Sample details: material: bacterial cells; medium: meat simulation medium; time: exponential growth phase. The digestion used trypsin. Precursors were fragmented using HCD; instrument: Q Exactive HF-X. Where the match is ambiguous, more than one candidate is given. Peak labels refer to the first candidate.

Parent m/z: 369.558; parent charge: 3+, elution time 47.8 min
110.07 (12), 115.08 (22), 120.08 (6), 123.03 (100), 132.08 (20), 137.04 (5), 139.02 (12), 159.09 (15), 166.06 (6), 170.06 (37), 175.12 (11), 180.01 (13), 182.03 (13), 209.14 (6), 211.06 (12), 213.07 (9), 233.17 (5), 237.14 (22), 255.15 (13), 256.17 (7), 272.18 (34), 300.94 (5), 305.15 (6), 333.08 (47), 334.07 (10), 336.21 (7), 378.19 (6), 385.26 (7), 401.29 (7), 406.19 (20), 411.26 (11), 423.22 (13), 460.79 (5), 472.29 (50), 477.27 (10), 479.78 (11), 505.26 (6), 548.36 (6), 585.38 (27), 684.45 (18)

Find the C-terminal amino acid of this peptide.
R, arginine.

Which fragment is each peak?
175.12 = y1 +R, 272.18 = y2 +P, 385.26 = y3 +L, 472.29 = y4 +S, 585.38 = y5 +L, 684.45 = y6 +V, 411.26 = y7^2 +H, 460.79 = y8^2 +V, 423.22 = b3 +WVH, 255.15 = y2-NH3, 336.21 = VHV internal, 110.07 = imm H, 159.09 = imm W

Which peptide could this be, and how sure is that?
* WVHVLSLPR, probability 99%

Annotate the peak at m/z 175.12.
m/z 175.12 is labelled y1, which refers to the last residue (R), charge 1+.

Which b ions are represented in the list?
b3.